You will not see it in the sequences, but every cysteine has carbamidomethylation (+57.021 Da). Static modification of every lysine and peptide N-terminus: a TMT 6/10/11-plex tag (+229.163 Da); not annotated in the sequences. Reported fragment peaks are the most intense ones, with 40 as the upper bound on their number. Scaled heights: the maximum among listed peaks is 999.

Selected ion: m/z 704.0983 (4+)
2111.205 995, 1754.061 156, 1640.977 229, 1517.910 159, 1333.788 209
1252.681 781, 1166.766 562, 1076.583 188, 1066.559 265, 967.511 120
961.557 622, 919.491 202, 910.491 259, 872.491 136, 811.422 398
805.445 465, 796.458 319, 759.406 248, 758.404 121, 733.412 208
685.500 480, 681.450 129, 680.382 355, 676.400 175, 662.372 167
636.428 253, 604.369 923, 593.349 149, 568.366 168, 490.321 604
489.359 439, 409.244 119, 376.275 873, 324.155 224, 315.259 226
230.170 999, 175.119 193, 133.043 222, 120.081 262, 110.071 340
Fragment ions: 120.08 -> imm. F, 133.04 -> imm. C(cam), 230.17 -> tag ion, 376.28 -> y1, 489.36 -> y2, 593.35 -> b3, 636.43 -> y3, 662.37 -> b4-H2O, 680.38 -> b4, 796.46 -> y4, 811.42 -> b5, 910.49 -> b6, 967.51 -> b7
Putative peptide: SYLSMVGSCCTSASPTVCFLK
Probability: 90%
Modified residues: only the fixed ones
Formula: C115[13C]8H199N27[15N]2O37S4
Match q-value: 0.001
Protein's organism: Homo sapiens
Observed mass: 2812.364 Da
Order taken from the database: S1-L3, S8-V17

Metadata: The sample originates from Homo sapiens. Recorded for this sample: material: esophageal biopsy; multiplexed: Barrett's esophagus, paired adjacent normal and non-Barrett's control biopsies. Digestion was done with trypsin. Spectrometer: Q Exactive HF-X. The peak lists were processed by MaxQuant, which moves fragments of known charge to their 1+ m/z.